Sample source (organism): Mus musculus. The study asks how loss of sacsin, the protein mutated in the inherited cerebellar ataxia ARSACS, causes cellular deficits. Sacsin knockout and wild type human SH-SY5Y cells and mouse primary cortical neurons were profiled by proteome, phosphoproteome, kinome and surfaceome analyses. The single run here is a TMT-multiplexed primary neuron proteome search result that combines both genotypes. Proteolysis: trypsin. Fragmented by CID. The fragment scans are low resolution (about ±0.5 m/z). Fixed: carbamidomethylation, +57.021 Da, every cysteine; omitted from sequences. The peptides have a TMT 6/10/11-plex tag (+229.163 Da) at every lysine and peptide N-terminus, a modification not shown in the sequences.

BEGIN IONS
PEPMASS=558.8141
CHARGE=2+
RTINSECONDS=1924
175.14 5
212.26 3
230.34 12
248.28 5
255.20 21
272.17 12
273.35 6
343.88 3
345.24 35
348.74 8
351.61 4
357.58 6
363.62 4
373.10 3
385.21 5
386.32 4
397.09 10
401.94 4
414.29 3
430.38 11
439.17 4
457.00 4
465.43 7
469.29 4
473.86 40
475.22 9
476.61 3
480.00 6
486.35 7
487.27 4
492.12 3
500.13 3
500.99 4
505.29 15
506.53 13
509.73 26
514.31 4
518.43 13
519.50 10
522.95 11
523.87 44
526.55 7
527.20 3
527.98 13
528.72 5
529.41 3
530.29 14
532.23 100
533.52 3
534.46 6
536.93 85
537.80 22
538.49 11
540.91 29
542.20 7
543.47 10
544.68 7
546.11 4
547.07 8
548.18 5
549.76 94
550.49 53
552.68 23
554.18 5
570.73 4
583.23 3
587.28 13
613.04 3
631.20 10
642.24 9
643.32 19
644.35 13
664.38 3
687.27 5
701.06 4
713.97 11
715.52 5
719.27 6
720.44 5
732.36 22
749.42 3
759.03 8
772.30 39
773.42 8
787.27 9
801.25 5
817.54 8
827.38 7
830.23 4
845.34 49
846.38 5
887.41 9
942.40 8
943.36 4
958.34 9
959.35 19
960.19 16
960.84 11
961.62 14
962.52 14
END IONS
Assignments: 175.14 -> y1 +R, 272.17 -> y2 +P, 385.21 -> y3 +L, 486.35 -> y4 +T, 587.28 -> y5 +T, 772.30 -> y7 +GQ, 345.24 -> b1 +D, 530.29 -> b3 +GQ, 631.20 -> b4 +T, 732.36 -> b5 +T, 845.34 -> b6 +L, 942.40 -> b7 +P, 255.20 -> y2-NH3, 469.29 -> y4-NH3, 827.38 -> b6-H2O, 549.76 -> parent-H2O 2+, 773.42 -> y7 M+1, 846.38 -> b6 M+1, 943.36 -> b7 M+1
Potential peptides: {"DGQTTLPR": 0.99}
Mods: only the fixed ones | Chemical formula: C44[13C]4H82N13[15N]O16 | Calculated mass: 1115.6138 Da | Precursor mass error: -0.1 ppm | Bond coverage: 6 of 7 | From protein: Ribosomal RNA processing protein 1 homolog B (Rrp1b, Q91YK2) | Location: 534-541 | Precursor neutral mass: 1115.614 Da